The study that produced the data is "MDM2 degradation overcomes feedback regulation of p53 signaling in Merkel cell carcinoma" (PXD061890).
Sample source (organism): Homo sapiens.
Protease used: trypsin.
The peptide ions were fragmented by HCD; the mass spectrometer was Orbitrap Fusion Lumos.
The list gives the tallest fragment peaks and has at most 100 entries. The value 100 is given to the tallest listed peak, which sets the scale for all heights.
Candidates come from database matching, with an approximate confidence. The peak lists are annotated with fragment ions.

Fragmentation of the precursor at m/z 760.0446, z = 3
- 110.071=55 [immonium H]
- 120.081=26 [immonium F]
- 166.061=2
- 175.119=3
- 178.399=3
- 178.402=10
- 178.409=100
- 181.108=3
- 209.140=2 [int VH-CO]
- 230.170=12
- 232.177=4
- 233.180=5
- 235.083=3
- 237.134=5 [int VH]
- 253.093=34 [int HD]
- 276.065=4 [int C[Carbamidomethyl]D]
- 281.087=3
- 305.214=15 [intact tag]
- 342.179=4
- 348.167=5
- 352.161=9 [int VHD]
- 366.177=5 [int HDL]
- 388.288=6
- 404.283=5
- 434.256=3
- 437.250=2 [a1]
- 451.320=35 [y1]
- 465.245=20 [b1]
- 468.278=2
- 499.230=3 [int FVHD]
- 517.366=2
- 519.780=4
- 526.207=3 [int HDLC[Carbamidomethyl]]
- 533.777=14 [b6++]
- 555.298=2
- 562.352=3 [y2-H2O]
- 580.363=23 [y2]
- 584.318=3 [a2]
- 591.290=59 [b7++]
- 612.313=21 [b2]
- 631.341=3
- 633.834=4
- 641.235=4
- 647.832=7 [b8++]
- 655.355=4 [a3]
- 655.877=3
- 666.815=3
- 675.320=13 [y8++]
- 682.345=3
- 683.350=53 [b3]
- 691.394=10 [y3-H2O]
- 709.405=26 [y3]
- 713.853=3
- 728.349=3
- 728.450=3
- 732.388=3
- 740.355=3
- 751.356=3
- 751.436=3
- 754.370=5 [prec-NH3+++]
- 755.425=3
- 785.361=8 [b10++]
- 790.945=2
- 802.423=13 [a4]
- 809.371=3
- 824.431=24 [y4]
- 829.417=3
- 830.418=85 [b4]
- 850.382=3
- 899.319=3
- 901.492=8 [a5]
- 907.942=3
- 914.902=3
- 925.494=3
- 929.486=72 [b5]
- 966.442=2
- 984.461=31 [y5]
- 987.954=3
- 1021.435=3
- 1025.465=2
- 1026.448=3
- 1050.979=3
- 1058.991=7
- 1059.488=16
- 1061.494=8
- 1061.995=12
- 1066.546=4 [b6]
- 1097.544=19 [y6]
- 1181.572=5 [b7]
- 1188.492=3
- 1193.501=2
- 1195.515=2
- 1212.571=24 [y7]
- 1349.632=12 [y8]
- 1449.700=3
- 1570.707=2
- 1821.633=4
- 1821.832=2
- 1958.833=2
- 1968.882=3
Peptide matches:
1. [TMTpro]-C[Carbamidomethyl]FAFVHDLC[Carbamidomethyl]DEEK[TMTpro], firm, 99%
Chemical formula: C88[13C]14H154N20[15N]4O30S2 | Theoretical neutral mass: 2277.1055 Da | Precursor neutral mass: 2277.112 Da | Order not fixed by the main ion series: none